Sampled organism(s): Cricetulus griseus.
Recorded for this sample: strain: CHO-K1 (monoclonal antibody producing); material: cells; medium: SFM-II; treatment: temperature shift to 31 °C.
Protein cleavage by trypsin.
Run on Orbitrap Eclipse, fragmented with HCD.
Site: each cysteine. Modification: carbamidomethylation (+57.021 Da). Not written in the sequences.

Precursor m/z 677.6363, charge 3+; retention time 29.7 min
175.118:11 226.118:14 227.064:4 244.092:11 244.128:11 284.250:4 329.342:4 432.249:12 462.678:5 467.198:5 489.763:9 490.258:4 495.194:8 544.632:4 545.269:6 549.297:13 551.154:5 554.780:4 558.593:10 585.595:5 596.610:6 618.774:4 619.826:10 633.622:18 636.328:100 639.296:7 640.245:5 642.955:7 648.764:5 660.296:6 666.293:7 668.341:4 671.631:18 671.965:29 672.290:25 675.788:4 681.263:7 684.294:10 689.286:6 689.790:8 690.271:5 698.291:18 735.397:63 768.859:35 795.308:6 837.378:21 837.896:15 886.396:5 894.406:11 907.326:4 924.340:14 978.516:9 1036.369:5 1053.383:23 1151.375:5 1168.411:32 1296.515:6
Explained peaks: 175.118 y1 +R, 549.297 y5, 636.328 y6 +S, 735.397 y7 +V, 432.249 y8^2+ +K, 978.516 y9 +D, 489.763 y9^2+, 768.859 y14^2+, 837.378 y15^2+ +H, 558.593 y15^3+, 894.406 y16^2+ +N, 596.610 y16^3+, 639.296 y17^3+ +Q, 244.092 b2 +DQ, 495.194 b4 +NH, 681.263 b6 +GE, 795.308 b7 +N, 924.340 b8 +E, 462.678 b8^2+, 1053.383 b9 +E, 1168.411 b10 +D, 1296.515 b11 +K, 648.764 b11^2+, 698.291 b12^2+ +V, 227.064 b2-17, 907.326 b8-17, 1036.369 b9-17, 1151.375 b10-17, 640.245 b11-17^2+, 689.286 b12-18^2+, 467.198 a4, 671.631 precursor-18^3+, 671.965 precursor-17^3+, 244.128 DK internal, 689.790 b12-18^2+ iso1
Plausible peptides:
* DQNHGENEEDKVSSSSLR (0.99)
Modifications: none
Calculated mass: 2029.8937 Da
Explained intensity: 76%
Bonds covered: 13 of 17
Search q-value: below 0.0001
From protein: Bifunctional coenzyme A synthase (Coasy, G3HLX5)
Location: 319-336
Protein's organism: Cricetulus griseus
Residues whose order the peaks leave open: G5-E6, S14-L17